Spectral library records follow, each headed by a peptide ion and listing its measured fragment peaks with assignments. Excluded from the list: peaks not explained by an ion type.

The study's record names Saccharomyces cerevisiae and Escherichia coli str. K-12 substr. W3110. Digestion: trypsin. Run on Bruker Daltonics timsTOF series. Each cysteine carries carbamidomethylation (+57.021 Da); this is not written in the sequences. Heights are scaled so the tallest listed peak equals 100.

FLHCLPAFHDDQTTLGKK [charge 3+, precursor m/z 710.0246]
* 380.208   4 b3-H2O
* 398.223   10 b3
* 411.181   7 int(LHC)
* 571.792   4 y10^2+
* 661.004   5 y17^3+
* 671.335   15 b5
* 677.302   11 b11^2+
* 680.850   8 y12^2+
* 741.334   7 b12^2+
* 775.465   4 y7
* 833.371   8 b14-H2O^2+
* 839.431   7 b7
* 865.933   16 y15^2+
* 927.421   6 b16^2+
* 1005.516   11 y9
* 1142.576   7 y10
* 1457.735   17 y13
* 1867.901   97 y16
* 2128.059   100 parent
Probability correct: 0.99

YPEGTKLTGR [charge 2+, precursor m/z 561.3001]
* 366.725   13 y7^2+
* 422.240   7 y8-H2O^2+
* 471.264   8 y9-NH3^2+
* 552.792   11 parent-NH3^2+
* 574.365   7 y5
* 675.410   13 y6
* 732.433   44 y7
* 861.472   84 y8
* 958.531   97 y9
* 1121.589   100 parent
Probability correct: 0.99

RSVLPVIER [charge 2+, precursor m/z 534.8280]
* 315.214   1 a3
* 326.178   2 b3-NH3
* 343.206   2 b3
* 400.214   1 y3-NH3
* 439.266   1 b4-NH3
* 456.292   7 b4
* 516.313   1 y4
* 526.313   18 parent-NH3^2+
* 596.340   2 y5-NH3
* 613.367   14 y5
* 624.418   9 a6
* 635.386   3 b6-NH3
* 652.413   9 b6
* 726.452   4 y6
* 748.470   2 b7-NH3
* 765.503   2 b7
* 825.510   4 y7
* 866.549   2 a8
* 877.514   3 b8-NH3
* 894.539   10 b8
* 912.549   11 y8
* 1068.650   100 parent
Probability correct: 0.99

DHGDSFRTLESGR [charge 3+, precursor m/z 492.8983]
* 225.100   6 a2
* 253.095   7 b2
* 292.103   2 b3-H2O
* 302.147   6 y3-NH3
* 319.173   8 y3
* 391.209   2 int(SFR)
* 425.133   2 b4
* 448.215   8 y4
* 454.553   8 y12^3+
* 483.265   2 y8^2+
* 486.891   5 parent-H2O^3+
* 512.163   2 b5
* 517.769   2 y9-H2O^2+
* 561.300   10 y5
* 604.292   12 y11-NH3^2+
* 662.343   21 y6
* 801.417   11 y7-NH3
* 815.339   2 b7
* 1052.540   31 y9
* 1167.572   17 y10
* 1224.591   100 y11
Probability correct: 0.99